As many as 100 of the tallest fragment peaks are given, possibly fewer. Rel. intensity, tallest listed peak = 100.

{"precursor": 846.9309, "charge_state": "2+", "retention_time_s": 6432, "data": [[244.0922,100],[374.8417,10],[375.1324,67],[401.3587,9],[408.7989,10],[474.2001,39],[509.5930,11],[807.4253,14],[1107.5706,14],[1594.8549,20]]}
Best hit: (cam)-ADMVIEAVFEDLGVK, 0.40; else something else, 0.60
Neutral mass: 1691.847 Da
Marked peaks:
b2: 244.09
b3: 375.13
b4: 474.20
y7: 807.43

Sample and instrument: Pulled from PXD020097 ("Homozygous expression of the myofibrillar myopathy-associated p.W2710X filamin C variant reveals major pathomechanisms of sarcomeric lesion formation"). Species: Mus musculus. The study examines homozygous knock-in mice carrying the myofibrillar myopathy-associated filamin C p.W2711X truncation to uncover mechanisms of sarcomeric lesion formation. Type I and type II fibers were laser-microdissected from soleus muscle of homozygous and wild-type mice and compared by label-free spectral-counting proteomics. Sample details: material: soleus muscle fiber sarcoplasm, laser-microdissected; extract: tryptic digest. Protease for the digest: trypsin. MS used: Q Exactive.